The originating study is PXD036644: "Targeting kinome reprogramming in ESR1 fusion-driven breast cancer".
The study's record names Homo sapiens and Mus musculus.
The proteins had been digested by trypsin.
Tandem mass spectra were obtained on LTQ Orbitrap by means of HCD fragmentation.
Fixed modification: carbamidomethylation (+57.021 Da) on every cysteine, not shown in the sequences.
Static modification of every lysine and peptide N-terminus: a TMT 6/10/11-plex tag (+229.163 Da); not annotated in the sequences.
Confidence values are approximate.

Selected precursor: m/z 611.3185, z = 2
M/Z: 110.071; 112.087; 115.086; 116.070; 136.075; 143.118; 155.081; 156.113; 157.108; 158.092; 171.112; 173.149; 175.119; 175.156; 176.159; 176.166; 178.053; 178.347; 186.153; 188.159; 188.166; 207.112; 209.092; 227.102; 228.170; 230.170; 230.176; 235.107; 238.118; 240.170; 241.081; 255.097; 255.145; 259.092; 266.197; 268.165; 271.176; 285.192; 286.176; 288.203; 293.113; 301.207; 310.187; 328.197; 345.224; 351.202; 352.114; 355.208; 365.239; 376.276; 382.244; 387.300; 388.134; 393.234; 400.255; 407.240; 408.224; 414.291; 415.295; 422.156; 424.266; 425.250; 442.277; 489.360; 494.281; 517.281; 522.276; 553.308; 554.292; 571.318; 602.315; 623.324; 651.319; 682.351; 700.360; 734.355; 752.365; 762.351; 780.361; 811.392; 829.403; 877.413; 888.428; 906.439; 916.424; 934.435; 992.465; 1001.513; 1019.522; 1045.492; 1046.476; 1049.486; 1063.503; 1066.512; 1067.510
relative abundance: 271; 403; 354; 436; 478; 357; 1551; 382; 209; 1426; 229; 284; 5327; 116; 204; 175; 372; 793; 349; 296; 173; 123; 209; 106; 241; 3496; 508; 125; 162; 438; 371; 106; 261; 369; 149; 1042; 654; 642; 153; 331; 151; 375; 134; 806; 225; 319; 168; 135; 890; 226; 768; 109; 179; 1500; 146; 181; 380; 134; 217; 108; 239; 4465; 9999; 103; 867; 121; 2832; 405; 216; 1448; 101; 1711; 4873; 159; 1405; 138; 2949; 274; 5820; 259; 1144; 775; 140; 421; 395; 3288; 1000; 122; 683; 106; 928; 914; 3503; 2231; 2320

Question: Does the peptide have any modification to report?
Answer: No modification to report.

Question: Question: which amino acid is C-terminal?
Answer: R, arginine.

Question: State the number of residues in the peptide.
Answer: 8 residues.

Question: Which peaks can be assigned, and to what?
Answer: 175.119 (y1 +R); 288.203 (y2 +L); 345.224 (y3 +G); 442.277 (y4 +P); 571.318 (y5 +E); 700.360 (y6 +E); 829.403 (y7 +E); 393.234 (b1 +Y); 522.276 (b2 +E); 651.319 (b3 +E); 780.361 (b4 +E); 877.413 (b5 +P); 934.435 (b6 +G); 157.108 (y1-H2O); 158.092 (y1-NH3); 271.176 (y2-NH3); 328.197 (y3-NH3); 424.266 (y4-H2O); 425.250 (y4-NH3); 553.308 (y5-H2O); 554.292 (y5-NH3); 682.351 (y6-H2O); 811.392 (y7-H2O); 762.351 (b4-H2O); 916.424 (b6-H2O); 365.239 (a1); 494.281 (a2); 623.324 (a3); 752.365 (a4); 906.439 (a6); 602.315 (precursor-H2O++); 143.118 (internal-GL-CO); 155.081 (internal-PG); 171.112 (internal-GL); 209.092 (internal-EP-H2O); 227.102 (internal-EP); 241.081 (internal-EE-H2O); 259.092 (internal-EE); 268.165 (internal-PGL); 388.134 (internal-EEE); 112.087 (immonium R-NH3); 136.075 (immonium Y); 230.170 (tag ion)

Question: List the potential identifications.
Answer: YEEEPGLR (confidence 99%)

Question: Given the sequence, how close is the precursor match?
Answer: Theory gives m/z 611.3193; the error is then -1.3 ppm.